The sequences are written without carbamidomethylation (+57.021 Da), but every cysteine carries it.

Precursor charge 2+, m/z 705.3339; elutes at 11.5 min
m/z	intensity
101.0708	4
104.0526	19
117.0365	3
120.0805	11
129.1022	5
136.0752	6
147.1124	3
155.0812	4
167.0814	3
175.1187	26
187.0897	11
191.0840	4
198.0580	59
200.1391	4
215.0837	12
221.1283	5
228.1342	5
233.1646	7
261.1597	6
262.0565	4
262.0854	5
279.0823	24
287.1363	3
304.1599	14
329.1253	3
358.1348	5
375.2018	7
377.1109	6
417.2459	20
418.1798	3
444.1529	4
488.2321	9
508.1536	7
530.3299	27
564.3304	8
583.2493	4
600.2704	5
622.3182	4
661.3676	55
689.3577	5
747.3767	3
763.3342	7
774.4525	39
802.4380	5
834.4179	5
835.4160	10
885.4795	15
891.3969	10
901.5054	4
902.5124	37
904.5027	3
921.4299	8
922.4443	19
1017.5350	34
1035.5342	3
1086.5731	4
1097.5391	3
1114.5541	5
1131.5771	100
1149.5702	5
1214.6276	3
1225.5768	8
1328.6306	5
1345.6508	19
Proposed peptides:
1) MM[Oxidation]NDQLMLLER - 0.70
2) M[Oxidation]MNDQLMLLER - 0.30
The site of the modification is ambiguous.
Fragment matches (top candidate):
101.0708	imm(Q)
104.0526	imm(M)
175.1187	y1
215.0837	b2-CH4SO
262.0854	internal-M[Oxidation]N
279.0823	b2
287.1363	y2-NH3
304.1599	y2
329.1253	b3-CH4SO
358.1348	internal-NDQ
377.1109	internal-M[Oxidation]ND
417.2459	y3
444.1529	b4-CH4SO
508.1536	b4
530.3299	y4
661.3676	y5
774.4525	y6
885.4795	y7-NH3
902.5124	y7
1017.5350	y8
1114.5541	y9-NH3
1131.5771	y9

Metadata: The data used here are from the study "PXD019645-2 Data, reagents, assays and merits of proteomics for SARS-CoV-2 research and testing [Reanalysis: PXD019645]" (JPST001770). Proteins were proteolysed with trypsin. Spectra from Orbitrap Fusion Lumos.